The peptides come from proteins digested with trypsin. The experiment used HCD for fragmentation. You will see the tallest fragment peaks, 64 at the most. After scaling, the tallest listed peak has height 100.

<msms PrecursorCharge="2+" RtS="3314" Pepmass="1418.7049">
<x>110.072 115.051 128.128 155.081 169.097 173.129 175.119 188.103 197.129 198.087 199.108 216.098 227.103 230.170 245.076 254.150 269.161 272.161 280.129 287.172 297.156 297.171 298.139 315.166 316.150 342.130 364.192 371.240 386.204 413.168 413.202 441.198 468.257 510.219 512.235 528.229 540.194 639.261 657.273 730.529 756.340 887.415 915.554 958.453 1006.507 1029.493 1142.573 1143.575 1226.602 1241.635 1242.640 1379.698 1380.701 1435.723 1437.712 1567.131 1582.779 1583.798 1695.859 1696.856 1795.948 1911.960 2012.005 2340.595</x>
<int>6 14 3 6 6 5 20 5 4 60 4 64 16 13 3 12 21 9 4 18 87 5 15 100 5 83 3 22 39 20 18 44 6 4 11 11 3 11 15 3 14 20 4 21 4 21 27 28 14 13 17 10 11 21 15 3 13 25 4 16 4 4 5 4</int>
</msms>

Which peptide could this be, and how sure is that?
1. (carb)-ATVAPEDVSEVIFGHVLAAGC(cam)GQNPVR	0.99

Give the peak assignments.
110.072	immonium H
115.051	b1+
169.097	int. AP
175.119	y1+
188.103	a2+
197.129	int. PV
198.087	b2-H2O+
199.108	int. PE-CO
216.098	b2+
227.103	int. PE
245.076	int. ED
254.150	int. TVA-H2O
272.161	int. TVA
280.129	int. APE-H2O
287.172	a3+
297.156	b3-H2O+
298.139	int. APE
315.166	b3+
316.150	int. VSE
342.130	int. PED
371.240	y3+
386.204	b4+
413.168	int. APED
441.198	int. PEDV
468.257	y4-NH3+
528.229	int. PEDVS
657.273	int. PEDVSE
887.415	y8+
958.453	y9+
1029.493	y10+
1142.573	y11+
1143.575	y11+ isotope
1241.635	y12+
1242.640	y12+ isotope
1435.723	y14+
1582.779	y15+

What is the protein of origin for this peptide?
Acetyl-CoA acetyltransferase, cytosolic (ACAT2, Q9BWD1), residues 45 to 71.